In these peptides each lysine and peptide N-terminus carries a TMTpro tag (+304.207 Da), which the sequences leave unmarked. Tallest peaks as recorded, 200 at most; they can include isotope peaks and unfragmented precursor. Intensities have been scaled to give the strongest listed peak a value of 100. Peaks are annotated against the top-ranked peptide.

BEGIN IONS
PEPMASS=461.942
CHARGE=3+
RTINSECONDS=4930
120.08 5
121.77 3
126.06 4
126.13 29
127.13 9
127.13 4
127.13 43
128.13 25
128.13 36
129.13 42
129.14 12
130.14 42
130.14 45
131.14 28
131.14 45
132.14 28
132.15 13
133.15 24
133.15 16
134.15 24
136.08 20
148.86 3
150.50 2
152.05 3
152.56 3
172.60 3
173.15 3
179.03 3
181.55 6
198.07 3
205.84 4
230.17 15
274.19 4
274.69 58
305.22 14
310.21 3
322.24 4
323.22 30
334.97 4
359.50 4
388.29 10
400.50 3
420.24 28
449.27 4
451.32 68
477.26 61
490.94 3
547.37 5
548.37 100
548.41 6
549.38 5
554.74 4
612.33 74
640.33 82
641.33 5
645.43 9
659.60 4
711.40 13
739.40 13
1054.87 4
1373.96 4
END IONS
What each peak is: y1 +K 451.32, y2 +P 548.37, y2++ 274.69, y3 +P 645.43, y3++ 323.22, b1 +D 420.24, b2 +G 477.26, b3 +Y 640.33, b4 +V 739.40, a2 449.27, a3 612.33, a4 711.40, imm Y 136.08, cleaved tag 305.22, tag reporter 126.13, tag reporter 127.13, tag reporter 127.13, tag reporter 127.13, tag reporter 128.13, tag reporter 128.13, tag reporter 129.13, tag reporter 129.14, tag reporter 130.14, tag reporter 130.14, tag reporter 131.14, tag reporter 131.14, tag reporter 132.14, tag reporter 132.15, tag reporter 133.15, tag reporter 133.15, tag reporter 134.15, y2 isotope 549.38, b3 isotope 641.33
Hits:
1. DGYVPPK 0.99
Formula: C52[13C]14H104N10[15N]4O17; Bond coverage: 6 of 6; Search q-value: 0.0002; Organism: Mus musculus

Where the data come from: Species sampled: Mus musculus. Conditions of this sample: strain: Ts65Dn x B6C3F1 offspring; material: cerebral cortex synaptic fraction; extract: Triton-insoluble synaptic fraction. Cleaved with trypsin. Spectra were acquired on Orbitrap Fusion.